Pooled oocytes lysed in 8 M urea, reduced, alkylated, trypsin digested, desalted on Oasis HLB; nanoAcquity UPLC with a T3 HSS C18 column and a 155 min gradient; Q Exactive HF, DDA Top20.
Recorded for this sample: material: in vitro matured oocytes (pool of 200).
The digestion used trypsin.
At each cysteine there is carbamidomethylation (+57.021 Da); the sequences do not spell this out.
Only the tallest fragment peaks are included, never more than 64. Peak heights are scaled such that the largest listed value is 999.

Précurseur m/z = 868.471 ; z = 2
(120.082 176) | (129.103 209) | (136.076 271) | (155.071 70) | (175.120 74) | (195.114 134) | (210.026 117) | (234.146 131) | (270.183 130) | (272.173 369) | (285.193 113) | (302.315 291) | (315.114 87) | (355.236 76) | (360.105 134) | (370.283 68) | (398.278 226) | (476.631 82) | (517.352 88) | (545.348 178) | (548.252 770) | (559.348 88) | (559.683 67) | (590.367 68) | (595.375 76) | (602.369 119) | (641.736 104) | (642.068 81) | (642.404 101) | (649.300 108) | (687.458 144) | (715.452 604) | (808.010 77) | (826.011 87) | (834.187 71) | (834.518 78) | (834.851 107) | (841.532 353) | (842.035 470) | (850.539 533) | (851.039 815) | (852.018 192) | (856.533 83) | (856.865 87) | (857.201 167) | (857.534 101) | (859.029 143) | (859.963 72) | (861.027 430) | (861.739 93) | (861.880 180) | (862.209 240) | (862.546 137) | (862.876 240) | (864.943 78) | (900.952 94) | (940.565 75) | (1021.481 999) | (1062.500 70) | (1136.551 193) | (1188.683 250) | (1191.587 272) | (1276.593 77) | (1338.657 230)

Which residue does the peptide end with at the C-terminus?
Lysine, i.e. K.

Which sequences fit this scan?
* KGVLFGLPGAFTPGCSK | confident, 99%

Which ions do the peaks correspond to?
120.08 (F immonium) | 129.10 (y1-18) | 234.15 (y2) | 270.18 (GVL internal) | 285.19 (b3) | 315.11 (PGC internal) | 370.28 (a4) | 398.28 (b4) | 517.35 (a5) | 545.35 (b5) | 548.25 (y5) | 602.37 (b6) | 649.30 (y6) | 687.46 (a7) | 715.45 (b7) | 940.57 (b10) | 1021.48 (y10) | 1188.68 (b12) | 1191.59 (y12) | 1338.66 (y13)

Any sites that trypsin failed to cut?
Cleavage was missed after K1, for a total of 1.

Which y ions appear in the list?
y2, y5, y6, y10, y12 and y13.